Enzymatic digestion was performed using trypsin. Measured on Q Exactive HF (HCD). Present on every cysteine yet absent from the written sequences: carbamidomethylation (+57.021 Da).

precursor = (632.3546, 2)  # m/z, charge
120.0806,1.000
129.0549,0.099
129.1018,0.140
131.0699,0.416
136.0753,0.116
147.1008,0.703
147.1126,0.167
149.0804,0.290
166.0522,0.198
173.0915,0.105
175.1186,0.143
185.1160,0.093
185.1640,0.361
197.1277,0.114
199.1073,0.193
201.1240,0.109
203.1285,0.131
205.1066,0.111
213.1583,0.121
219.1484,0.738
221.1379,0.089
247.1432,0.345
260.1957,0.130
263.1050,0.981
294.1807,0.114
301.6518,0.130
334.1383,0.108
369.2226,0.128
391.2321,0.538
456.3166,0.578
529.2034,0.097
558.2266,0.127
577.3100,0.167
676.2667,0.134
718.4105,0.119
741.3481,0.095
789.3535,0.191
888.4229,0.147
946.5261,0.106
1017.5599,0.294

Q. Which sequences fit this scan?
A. VFADLFDPVIK
Assignment confidence: firm

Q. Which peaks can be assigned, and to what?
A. imm. F 120.0806 | y1-H2O 129.1018 | y1 147.1126 | a2 219.1484 | b2 247.1432 | y2 260.1957 | internal FAD 334.1383 | y4 456.3166 | y6 718.4105 | y8 946.5261 | y9 1017.5599

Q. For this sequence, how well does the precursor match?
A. Calculation gives m/z 632.3528, hence an error of +2.8 ppm.

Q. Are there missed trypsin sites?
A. No site was missed.